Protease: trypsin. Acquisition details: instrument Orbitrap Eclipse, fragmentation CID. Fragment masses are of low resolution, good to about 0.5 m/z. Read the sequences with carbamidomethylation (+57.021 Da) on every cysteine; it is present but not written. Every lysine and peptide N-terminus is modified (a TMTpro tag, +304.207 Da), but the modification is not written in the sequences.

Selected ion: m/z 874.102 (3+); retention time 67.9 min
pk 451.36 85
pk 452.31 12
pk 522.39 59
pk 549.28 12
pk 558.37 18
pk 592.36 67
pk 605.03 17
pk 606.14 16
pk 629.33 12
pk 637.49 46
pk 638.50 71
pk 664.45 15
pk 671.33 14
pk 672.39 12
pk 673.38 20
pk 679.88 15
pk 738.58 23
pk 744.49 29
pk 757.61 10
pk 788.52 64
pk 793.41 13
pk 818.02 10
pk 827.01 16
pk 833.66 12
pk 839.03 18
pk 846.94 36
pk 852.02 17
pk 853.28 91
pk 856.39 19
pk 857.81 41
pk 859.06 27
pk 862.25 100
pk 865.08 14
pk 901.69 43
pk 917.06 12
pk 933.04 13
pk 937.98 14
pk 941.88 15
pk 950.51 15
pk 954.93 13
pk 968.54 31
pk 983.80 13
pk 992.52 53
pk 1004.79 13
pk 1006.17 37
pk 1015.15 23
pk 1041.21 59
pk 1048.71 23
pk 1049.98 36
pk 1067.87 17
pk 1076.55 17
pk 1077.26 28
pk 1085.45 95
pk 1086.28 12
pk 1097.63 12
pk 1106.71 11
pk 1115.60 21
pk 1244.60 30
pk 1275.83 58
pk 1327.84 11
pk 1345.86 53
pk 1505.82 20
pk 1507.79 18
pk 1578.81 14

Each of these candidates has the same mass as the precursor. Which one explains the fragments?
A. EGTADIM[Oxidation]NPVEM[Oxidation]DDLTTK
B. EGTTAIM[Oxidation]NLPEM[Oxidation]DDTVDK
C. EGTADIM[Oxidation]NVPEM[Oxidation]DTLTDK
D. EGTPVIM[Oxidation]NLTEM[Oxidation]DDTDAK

Best fit: D

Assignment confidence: confident, 99%
Annotation: {"451.36": "y1", "452.31": "y1+i", "522.39": "y2", "558.37": "y7(2+)", "592.36": "b3", "637.49": "y3", "638.50": "b9(2+)", "664.45": "y9-18(2+)", "671.33": "b4-18", "673.38": "y9(2+)", "738.58": "y4", "744.49": "b11-18(2+)", "788.52": "b5", "818.02": "b12-18(2+)", "827.01": "b12(2+)", "901.69": "b6", "917.06": "y13(2+)", "933.04": "b14-18(2+)", "941.88": "b14(2+)", "950.51": "y6-18", "968.54": "y6", "992.52": "b15(2+)", "1015.15": "y15(2+)", "1041.21": "b16-18(2+)", "1048.71": "b7", "1049.98": "b16(2+)", "1076.55": "b17-18(2+)", "1085.45": "b17(2+)", "1097.63": "y7-18", "1115.60": "y7", "1244.60": "y8", "1275.83": "b9", "1345.86": "y9", "1505.82": "b11"}